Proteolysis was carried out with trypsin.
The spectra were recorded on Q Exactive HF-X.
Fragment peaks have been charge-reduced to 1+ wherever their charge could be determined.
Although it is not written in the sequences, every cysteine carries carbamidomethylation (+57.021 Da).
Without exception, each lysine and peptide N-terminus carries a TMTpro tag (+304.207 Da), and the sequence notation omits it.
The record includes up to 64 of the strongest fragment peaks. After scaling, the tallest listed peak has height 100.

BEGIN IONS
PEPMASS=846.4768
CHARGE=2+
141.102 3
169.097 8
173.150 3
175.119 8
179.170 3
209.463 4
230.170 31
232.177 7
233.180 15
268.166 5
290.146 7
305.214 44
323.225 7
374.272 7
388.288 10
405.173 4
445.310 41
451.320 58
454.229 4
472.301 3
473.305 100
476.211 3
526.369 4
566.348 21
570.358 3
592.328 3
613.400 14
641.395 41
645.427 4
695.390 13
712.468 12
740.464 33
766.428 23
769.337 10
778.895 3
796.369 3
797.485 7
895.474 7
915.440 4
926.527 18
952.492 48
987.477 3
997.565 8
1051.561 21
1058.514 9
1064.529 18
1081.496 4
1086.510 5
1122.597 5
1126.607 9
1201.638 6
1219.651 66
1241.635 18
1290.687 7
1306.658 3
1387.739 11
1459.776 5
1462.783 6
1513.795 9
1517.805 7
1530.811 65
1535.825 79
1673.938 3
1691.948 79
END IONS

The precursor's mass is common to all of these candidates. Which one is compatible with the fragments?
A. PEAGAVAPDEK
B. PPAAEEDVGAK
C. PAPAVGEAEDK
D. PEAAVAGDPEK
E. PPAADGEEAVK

Answer: C, PAPAVGEAEDK. For the b and y ions, the match counts are 5 for A, 7 for B, 19 for C, 3 for D and 7 for E.

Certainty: very high, 99%
Peak annotations: 141.102 is int(AP-CO) | 169.097 is int(AP) | 268.166 is int(PAV) | 305.214 is tag ion | 374.272 is a1 | 445.310 is a2 | 451.320 is y1 | 454.229 is int(PAVGE) | 473.305 is b2 | 566.348 is y2 | 570.358 is b3 | 613.400 is a4 | 641.395 is b4 | 695.390 is y3 | 712.468 is a5 | 740.464 is b5 | 766.428 is y4 | 797.485 is b6 | 895.474 is y5 | 926.527 is b7 | 952.492 is y6 | 997.565 is b8 | 1051.561 is y7 | 1122.597 is y8 | 1126.607 is b9 | 1201.638 is y9-H2O | 1219.651 is y9 | 1241.635 is b10 | 1290.687 is y10 | 1691.948 is precursor